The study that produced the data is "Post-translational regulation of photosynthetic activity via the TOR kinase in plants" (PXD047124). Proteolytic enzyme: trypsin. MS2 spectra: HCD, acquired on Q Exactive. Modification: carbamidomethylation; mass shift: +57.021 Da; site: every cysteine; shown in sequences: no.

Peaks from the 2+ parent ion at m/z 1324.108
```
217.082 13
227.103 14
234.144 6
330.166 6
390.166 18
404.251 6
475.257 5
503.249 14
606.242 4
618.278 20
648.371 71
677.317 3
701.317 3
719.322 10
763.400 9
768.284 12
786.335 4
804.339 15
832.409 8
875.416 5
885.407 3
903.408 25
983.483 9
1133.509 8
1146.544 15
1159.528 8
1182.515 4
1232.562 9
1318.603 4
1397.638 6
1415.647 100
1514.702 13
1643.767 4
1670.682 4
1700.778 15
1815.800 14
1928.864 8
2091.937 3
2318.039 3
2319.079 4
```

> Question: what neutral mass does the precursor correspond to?
That works out to 2646.201 Da: (m/z − 1.00728) × 2.

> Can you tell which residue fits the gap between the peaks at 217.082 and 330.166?
Measured gap 113.084 versus residue mass 113.084: a match to leucine or isoleucine (L/I).

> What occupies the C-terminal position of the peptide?
Lysine (K).

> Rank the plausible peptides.
* SEIPEYLN[+0.9840]GEVPGDYGYDPFGLSK | confident

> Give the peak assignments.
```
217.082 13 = b2+
227.103 14 = int. PE
234.144 6 = y2+
330.166 6 = b3+
390.166 18 = int. PEY
404.251 6 = y4+
475.257 5 = ?
503.249 14 = int. IPEY
606.242 4 = ?
618.278 20 = int. PEYLN[+0.9840]
648.371 71 = y6+
677.317 3 = ?
701.317 3 = b6-H2O+
719.322 10 = b6+
763.400 9 = y7+
768.284 12 = ?
786.335 4 = ?
804.339 15 = ?
832.409 8 = b7+
875.416 5 = ?
885.407 3 = ?
903.408 25 = ?
983.483 9 = y9+
1133.509 8 = b10+
1146.544 15 = y10+
1159.528 8 = y21++
1182.515 4 = ?
1232.562 9 = b11+
1318.603 4 = y12+
1397.638 6 = y13-H2O+
1415.647 100 = y13+
1514.702 13 = y14+
1643.767 4 = y15+
1670.682 4 = ?
1700.778 15 = y16+
1815.800 14 = y17+
1928.864 8 = y18+
2091.937 3 = y19+
2318.039 3 = y21+
2319.079 4 = ?
```